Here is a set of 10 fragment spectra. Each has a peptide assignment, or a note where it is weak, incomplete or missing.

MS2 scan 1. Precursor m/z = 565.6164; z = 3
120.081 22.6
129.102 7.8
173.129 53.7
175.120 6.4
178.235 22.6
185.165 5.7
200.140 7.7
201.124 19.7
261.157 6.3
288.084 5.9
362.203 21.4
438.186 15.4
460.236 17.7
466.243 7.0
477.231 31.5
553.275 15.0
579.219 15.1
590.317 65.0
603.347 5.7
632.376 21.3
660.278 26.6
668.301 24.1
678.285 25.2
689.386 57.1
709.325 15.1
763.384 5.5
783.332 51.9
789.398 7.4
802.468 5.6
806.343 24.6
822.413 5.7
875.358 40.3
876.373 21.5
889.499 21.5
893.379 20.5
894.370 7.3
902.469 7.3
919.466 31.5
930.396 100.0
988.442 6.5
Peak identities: 261.157 [y2+ +NK], 362.203 [y3+ +T], 477.231 [y4+ +D], 590.317 [y5+ +L], 689.386 [y6+ +V], 802.468 [y7+ +L], 889.499 [y8+ +S], 579.219 [b5+], 678.285 [b6+ +V], 806.343 [b7+ +Q], 893.379 [b8+ +S], 553.275 [b10++ +LV], 129.102 [y1-H2O+], 660.278 [b6-H2O+], 875.358 [b8-H2O+], 438.186 [b8-H2O++], 988.442 [b9-H2O+], 709.325 [b13-NH3++], 173.129 [int(TV-CO)], 201.124 [int(TV)], 466.243 [int(HTVQ)]
Peptide: N(-17.03)NEHTVQSLVLDTNK (35%); alternatively NN(-17.03)EHTVQSLVLDTNK (35%); alternatively other (30%)

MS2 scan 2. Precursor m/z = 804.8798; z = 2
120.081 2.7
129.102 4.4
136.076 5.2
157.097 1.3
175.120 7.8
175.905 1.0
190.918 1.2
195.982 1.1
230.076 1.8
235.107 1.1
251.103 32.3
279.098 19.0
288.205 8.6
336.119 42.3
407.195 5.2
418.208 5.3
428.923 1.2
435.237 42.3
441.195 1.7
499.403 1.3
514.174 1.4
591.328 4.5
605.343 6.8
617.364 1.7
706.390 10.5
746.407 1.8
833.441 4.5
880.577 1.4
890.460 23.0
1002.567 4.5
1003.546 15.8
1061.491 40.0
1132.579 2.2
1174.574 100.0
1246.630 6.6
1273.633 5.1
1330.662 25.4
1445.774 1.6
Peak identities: 175.120 [y1+ +R], 435.237 [y3+ +PY], 605.343 [y5+ +GI], 706.390 [y6+ +T], 1061.491 [y9+ +N(-17.03)EE], 1174.574 [y10+ +L], 1273.633 [y11+ +V], 1330.662 [y12+ +G], 279.098 [b2+ +DY], 336.119 [b3+ +G], 418.208 [y3-NH3+], 251.103 [a2+], 129.102 [int(GV-CO)], 157.097 [int(GV)], 136.076 [imm(Y)]
Peptide: DYGVLN(-17.03)EETGIPYR (70%); alternatively other (30%)

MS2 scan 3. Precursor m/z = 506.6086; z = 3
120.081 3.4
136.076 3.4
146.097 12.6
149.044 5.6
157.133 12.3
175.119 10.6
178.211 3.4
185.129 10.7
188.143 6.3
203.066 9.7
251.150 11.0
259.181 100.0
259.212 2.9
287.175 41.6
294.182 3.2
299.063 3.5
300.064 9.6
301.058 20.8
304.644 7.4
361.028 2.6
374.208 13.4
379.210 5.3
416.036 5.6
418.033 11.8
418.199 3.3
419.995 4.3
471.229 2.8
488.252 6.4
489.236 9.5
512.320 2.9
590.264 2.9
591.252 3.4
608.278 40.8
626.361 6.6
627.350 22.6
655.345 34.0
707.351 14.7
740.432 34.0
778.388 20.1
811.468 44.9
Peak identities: 175.119 [y1+ +R], 627.350 [y5+], 740.432 [y6+ +I], 811.468 [y7+ +A], 251.150 [b2+ +LH], 379.210 [b3+ +Q], 608.278 [b5+ +ND], 304.644 [b5++], 707.351 [b6+ +V], 778.388 [b7+ +A], 512.320 [y4-H2O+], 590.264 [b5-H2O+], 591.252 [b5-NH3+]
Peptide: LHQNDVAIN(-17.03)ELIR (75%); alternatively other (25%)

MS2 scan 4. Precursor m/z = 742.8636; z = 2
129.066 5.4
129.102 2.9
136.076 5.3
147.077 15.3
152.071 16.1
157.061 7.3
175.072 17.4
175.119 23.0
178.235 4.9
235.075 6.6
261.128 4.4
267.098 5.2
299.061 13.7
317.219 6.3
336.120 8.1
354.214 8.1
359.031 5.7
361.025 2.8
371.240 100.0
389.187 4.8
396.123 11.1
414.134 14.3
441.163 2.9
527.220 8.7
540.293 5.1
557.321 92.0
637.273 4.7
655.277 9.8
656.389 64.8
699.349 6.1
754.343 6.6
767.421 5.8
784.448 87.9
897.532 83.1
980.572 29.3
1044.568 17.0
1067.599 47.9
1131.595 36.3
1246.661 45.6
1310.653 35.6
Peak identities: 175.119 [y1+ +R], 371.240 [y3+ +PV], 557.321 [y4+ +W], 656.389 [y5+ +V], 784.448 [y6+ +Q], 897.532 [y7+ +L], 1310.653 [y10+ +YSM(+31.99)], 699.349 [y11++ +S], 175.072 [b2+ +SS], 354.214 [y3-NH3+], 540.293 [y4-NH3+], 767.421 [y6-NH3+], 157.061 [b2-H2O+], 147.077 [a2+], 396.123 [int(YSM(+31.99)-H2O)], 414.134 [int(YSM(+31.99))], 527.220 [int(YSM(+31.99)L)], 136.076 [imm(Y)]
Peptide: SSYSM(+31.99)LQVWPVR (90%)
Modifications: dioxidation on M5 | Matched intensity: 67% | Species: Trichoplusia ni

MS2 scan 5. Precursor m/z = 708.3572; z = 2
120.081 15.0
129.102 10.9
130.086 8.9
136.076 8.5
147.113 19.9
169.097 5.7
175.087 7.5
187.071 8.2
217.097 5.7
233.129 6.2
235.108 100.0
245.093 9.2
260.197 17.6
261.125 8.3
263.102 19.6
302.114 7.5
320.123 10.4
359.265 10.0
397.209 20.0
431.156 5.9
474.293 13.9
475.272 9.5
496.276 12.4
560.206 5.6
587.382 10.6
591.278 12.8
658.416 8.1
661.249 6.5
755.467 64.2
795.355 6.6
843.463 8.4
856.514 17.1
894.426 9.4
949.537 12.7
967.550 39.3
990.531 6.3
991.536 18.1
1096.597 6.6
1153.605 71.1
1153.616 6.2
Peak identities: 147.113 [y1+ +K], 260.197 [y2+ +L], 359.265 [y3+ +V], 474.293 [y4+ +D], 587.382 [y5+ +L], 658.416 [y6+ +A], 755.467 [y7+ +P], 856.514 [y8+ +T], 967.550 [y9+ +E(-18.01)], 1096.597 [y10+ +E], 1153.605 [y11+ +G], 263.102 [b2+ +DF], 320.123 [b3+ +G], 560.206 [b5+ +EE(-18.01)], 661.249 [b6+ +T], 129.102 [y1-H2O+], 130.086 [y1-NH3+], 949.537 [y9-H2O+], 475.272 [y9-H2O++], 245.093 [b2-H2O+], 302.114 [b3-H2O+], 431.156 [b4-H2O+], 235.108 [a2+], 169.097 [int(PA)], 187.071 [int(GE)], 397.209 [int(PALD)], 496.276 [int(PALDV)], 120.081 [imm(F)]
Peptide: DFGEE(-18.01)TPALDVLK (90%)
Modifications: dehydration on E5 | Matched intensity: 84%

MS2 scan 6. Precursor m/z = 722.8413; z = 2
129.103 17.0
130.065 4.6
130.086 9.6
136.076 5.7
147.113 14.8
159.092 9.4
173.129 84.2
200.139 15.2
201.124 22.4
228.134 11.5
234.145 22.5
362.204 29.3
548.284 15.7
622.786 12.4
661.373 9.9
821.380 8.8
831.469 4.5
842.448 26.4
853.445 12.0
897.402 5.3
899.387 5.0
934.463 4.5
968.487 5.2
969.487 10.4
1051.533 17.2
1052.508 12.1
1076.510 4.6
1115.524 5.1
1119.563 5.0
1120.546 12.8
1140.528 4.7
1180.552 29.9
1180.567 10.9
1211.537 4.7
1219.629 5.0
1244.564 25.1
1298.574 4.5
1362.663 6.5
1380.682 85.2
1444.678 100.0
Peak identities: 147.113 [y1+ +K], 234.145 [y2+ +S], 362.204 [y4+ +GA], 548.284 [y5+ +W], 661.373 [y6+ +L], 831.469 [y8+ +GL], 968.487 [y9+ +D(+21.98)], 1115.524 [y10+ +M(+15.99)], 1244.564 [y11+ +E], 622.786 [y11++], 201.124 [b2+ +SI], 897.402 [b8+], 1211.537 [b11+ +WGA], 1298.574 [b12+ +S], 129.103 [y1-H2O+], 130.086 [y1-NH3+], 1180.567 [y11-CH4SO+], 1076.510 [b10-CH4SO+], 173.129 [a2+], 1444.678 [parent+], 159.092 [imm(W)]
Peptide: SIEM(+15.99)DGLLWGASK plus a sodium ion in place of a proton (+21.982 Da), site not determined (90%)
Species: Trichoplusia ni

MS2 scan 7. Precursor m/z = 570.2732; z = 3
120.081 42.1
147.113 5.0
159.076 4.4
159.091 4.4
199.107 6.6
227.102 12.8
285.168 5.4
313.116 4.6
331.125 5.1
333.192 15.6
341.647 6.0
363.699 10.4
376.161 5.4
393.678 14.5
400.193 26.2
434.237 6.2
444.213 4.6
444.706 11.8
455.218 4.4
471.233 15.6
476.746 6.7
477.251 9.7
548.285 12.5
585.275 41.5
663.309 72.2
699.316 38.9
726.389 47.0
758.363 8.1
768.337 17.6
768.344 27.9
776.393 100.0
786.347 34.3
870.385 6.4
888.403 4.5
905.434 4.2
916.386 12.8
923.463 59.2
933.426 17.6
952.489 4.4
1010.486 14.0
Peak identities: 147.113 [y1+ +K], 333.192 [y2+ +W], 434.237 [y3+ +T], 548.285 [y4+ +N], 663.309 [y5+ +D], 776.393 [y6+ +I], 923.463 [y7+ +F], 1010.486 [y8+ +S], 285.168 [b2+ +RQ], 400.193 [b3+ +N(+0.98)], 471.233 [b4+ +A], 585.275 [b5+ +N], 699.316 [b6+ +N], 786.347 [b7+ +S], 393.678 [b7++], 933.426 [b8+ +F], 768.344 [y13-NH3++], 341.647 [b6-NH3++], 768.337 [b7-H2O+], 916.386 [b8-NH3+], 313.116 [int(DNT-H2O)], 331.125 [int(DNT)], 120.081 [imm(F)], 159.091 [imm(W)]
Peptide: RQN(+0.98)ANNSFIDNTWK (95%)
Modifications: deamidation on N3 | Matched intensity: 80% | Species: Trichoplusia ni

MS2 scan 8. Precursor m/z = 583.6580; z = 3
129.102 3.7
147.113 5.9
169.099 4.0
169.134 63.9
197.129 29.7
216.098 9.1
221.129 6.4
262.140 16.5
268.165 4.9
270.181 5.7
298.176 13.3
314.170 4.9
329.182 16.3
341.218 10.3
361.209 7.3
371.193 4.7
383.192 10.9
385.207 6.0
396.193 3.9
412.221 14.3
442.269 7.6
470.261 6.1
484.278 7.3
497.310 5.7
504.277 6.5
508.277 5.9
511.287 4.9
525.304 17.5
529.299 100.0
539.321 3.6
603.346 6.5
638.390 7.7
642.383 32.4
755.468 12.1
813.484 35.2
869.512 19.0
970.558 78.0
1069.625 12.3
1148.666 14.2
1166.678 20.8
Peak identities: 147.113 [y1+ +K], 504.277 [y4+ +TQQ], 603.346 [y5+ +V], 813.484 [y7+ +PL], 396.193 [b3+ +TFF], 129.102 [y1-H2O+], 221.129 [a2+]
Peptide: TFFLVN(+0.98)NVPLVTQQK (40%); alternatively TFFLVNN(+0.98)VPLVTQQK (35%); alternatively other (25%)

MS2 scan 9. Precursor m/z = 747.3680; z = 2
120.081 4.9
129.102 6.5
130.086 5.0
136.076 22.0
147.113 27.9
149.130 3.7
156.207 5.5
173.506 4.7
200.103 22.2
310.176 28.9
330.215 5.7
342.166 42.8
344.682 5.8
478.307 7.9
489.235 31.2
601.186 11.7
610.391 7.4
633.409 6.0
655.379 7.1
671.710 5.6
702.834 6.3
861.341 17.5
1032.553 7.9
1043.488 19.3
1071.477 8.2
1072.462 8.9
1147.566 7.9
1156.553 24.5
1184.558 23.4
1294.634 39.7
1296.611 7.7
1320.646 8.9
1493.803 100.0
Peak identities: 147.113 [y1+ +K], 310.176 [y2+ +Y], 1147.566 [y9+], 1294.634 [y10+ +F], 200.103 [b2+ +AQ], 861.341 [b7+], 1071.477 [b9+ +PL], 1184.558 [b10+ +L], 129.102 [y1-H2O+], 130.086 [y1-NH3+], 1043.488 [a9+], 120.081 [imm(F)], 136.076 [imm(Y)]
Peptide: AQFDDYVPLLYK + a sodium ion in place of a proton (+21.982 Da) (site open) (90%)

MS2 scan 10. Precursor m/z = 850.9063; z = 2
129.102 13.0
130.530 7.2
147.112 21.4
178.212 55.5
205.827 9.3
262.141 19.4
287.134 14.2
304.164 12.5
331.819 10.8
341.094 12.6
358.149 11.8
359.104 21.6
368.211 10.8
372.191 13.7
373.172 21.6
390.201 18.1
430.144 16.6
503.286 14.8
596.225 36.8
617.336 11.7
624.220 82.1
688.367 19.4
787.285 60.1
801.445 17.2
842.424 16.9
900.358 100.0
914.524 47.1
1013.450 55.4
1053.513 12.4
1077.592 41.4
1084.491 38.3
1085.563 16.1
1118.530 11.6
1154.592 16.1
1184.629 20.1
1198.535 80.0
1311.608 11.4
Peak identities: 147.112 [y1+ +K], 262.141 [y2+ +D], 390.201 [y3+ +Q], 503.286 [y4+ +I], 617.336 [y5+ +N], 688.367 [y6+ +A], 801.445 [y7+ +L], 914.524 [y8+ +L], 1077.592 [y9+ +Y], 359.104 [b3+ +C(+57.02)SQ(-17.03)], 430.144 [b4+ +A], 624.220 [b6+ +GH], 787.285 [b7+ +Y], 900.358 [b8+ +L], 1013.450 [b9+ +L], 1084.491 [b10+ +A], 1198.535 [b11+ +N], 1311.608 [b12+ +I], 129.102 [y1-H2O+], 372.191 [y3-H2O+], 373.172 [y3-NH3+], 341.094 [b3-H2O+], 596.225 [a6+], 358.149 [int(GHY)]
Peptide: C(+57.02)SQ(-17.03)AGHYLLANIQDK (75%); alternatively other (25%)

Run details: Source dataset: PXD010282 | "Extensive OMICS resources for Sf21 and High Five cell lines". The study covers Spodoptera frugiperda and Trichoplusia ni. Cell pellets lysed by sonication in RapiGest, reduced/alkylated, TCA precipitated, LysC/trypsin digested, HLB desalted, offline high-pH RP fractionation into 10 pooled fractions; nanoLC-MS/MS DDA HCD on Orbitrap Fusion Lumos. Protease used: trypsin. Where isotope peaks gave a fragment's charge, it was converted to its singly charged m/z.